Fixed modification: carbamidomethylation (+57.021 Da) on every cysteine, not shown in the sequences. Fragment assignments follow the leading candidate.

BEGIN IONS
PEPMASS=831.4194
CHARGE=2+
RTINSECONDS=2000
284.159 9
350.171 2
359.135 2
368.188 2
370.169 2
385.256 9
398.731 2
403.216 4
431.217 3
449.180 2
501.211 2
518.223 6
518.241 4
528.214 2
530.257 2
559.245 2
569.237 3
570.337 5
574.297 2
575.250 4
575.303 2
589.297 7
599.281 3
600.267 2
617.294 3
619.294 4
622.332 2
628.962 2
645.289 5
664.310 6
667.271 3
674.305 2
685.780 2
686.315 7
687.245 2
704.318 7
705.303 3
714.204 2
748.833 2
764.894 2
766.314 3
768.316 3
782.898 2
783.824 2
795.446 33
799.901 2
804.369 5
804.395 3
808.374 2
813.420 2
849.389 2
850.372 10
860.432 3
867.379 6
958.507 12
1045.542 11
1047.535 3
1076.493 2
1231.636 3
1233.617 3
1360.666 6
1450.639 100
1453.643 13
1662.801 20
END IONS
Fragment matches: y3 +PLR at 385.256, y5 +GQ at 570.337, y7 +PQ at 795.446, y8 +Y at 958.507, y9 +S at 1045.542, y10 +W at 1231.636, y11 +E at 1360.666, b4 at 431.217, b5 +W at 617.294, b6 +S at 704.318, b7 +Y at 867.379, b3-H2O at 284.159, b5-H2O at 599.281, b6-H2O at 686.315, b7-H2O at 849.389, a4 at 403.216, a5 at 589.297, TTEW internal at 518.223
Leading candidate: VTTEWSYPQGQPLR [99%]
Formula: C75H112N20O23 | Calculated mass: 1660.8209 Da | Precursor error: +2.0 ppm | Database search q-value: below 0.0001 | Protein match: Proline iminopeptidase (CCNA_01567, A0A0H3C8E6) | Observed mass: 1660.824 Da | Order taken from the database: V1-T3, P8-Q9, G10-Q11, P12-R14

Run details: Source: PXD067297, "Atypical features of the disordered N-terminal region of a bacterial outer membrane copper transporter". organism=Caulobacter vibrioides NA1000. Conditions of this sample: strain: NA1000; medium: PYE. The proteins underwent trypsin digestion. Instrument | timsTOF Pro.